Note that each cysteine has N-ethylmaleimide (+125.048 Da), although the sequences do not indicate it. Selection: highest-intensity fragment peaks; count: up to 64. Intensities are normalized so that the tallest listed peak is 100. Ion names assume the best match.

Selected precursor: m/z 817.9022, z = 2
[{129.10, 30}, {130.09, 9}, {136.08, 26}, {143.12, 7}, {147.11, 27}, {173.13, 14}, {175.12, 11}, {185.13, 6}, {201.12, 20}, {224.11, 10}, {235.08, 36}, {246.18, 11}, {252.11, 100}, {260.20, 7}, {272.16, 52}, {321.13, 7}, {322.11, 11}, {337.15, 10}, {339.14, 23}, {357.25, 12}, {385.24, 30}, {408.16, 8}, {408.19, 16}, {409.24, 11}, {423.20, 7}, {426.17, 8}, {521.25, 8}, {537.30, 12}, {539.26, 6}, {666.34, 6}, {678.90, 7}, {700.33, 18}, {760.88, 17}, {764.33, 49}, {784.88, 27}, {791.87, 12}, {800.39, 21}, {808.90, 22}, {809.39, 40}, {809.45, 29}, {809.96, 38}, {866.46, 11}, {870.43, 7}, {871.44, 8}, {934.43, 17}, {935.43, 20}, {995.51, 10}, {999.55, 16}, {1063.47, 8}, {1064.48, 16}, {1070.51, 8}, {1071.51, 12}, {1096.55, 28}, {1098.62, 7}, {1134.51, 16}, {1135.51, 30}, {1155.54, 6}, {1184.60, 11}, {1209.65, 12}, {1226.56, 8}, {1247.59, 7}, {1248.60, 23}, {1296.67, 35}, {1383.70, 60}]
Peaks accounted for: 147.11 = y1 +K | 246.18 = y2 +V | 409.24 = y3 +Y | 537.30 = y4 +Q | 666.34 = y5 +E | 866.46 = y7 +SL | 995.51 = y8 +E | 1096.55 = y9 +T | 1209.65 = y10 +L | 1296.67 = y11 +S | 1383.70 = y12 +S | 760.88 = y13(2+) +H | 252.11 = b2 +NH | 339.14 = b3 +S | 426.17 = b4 +S | 539.26 = b5 +L | 1226.56 = b11 | 129.10 = y1-H2O | 130.09 = y1-NH3 | 235.08 = b2-NH3 | 321.13 = b3-H2O | 322.11 = b3-NH3 | 408.16 = b4-H2O | 521.25 = b5-H2O | 224.11 = a2 | 808.90 = p-H2O(2+) | 809.39 = p-NH3(2+) | 173.13 = int. SL-CO | 201.12 = int. SL | 136.08 = immonium Y
Putative peptide: NHSSLTESLEQYVK, 99%
Modifications: none | Molecular formula: C70H111N19O26 | Calculated mass: 1633.7948 Da | Mass error: -3.0 ppm | Backbone bonds with an ion: 12 of 13 | Protein match: Probable ubiquitin carboxyl-terminal hydrolase FAF (faf, P55824) | Protein positions: 1861-1874 | Order not shown by the fragments: S8-L9

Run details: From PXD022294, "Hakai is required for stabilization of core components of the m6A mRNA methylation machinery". The sample is from Drosophila melanogaster. Recorded for this sample: strain: S2R+; material: cells; genotype: control knockdown (lacZ dsRNA). For digestion, trypsin was used. The instrument was Q Exactive Plus, and the fragmentation method was HCD.